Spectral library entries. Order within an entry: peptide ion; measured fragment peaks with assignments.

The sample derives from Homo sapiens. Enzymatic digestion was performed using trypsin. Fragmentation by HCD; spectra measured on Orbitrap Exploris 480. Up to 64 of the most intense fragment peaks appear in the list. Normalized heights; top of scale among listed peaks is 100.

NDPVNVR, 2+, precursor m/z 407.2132
(584.352,100%) [y_5] (129.102,53%) (292.679,41%) [y_5++] (487.306,36%)
(175.119,33%) [y_1] (388.231,31%) [y_3] (760.380,29%) (147.112,25%)
(184.072,23%) (202.083,22%) [a_2] (244.166,19%) (120.081,19%)
(230.077,18%) [b_2] (169.134,17%) (274.188,15%) [y_2] (185.055,13%)
(332.673,13%) (203.104,13%) (645.366,13%) (130.086,10%)
(586.328,10%) (136.076,9%) (233.164,9%) (157.061,7%)
(495.269,7%) (141.066,7%) (185.092,7%) (274.154,7%)
(260.198,7%) (516.311,7%) (140.071,7%) (550.785,7%)
(371.205,7%) [y_3-NH3] (709.368,7%) (143.046,7%) (201.125,7%)
(213.049,7%) [b_2-NH3] (261.123,7%) (265.081,6%) (444.742,6%)
(183.113,6%) (233.131,6%) (381.175,6%) (488.298,6%)
(387.273,5%) (167.046,5%) (169.827,5%)
Posterior probability: 0.99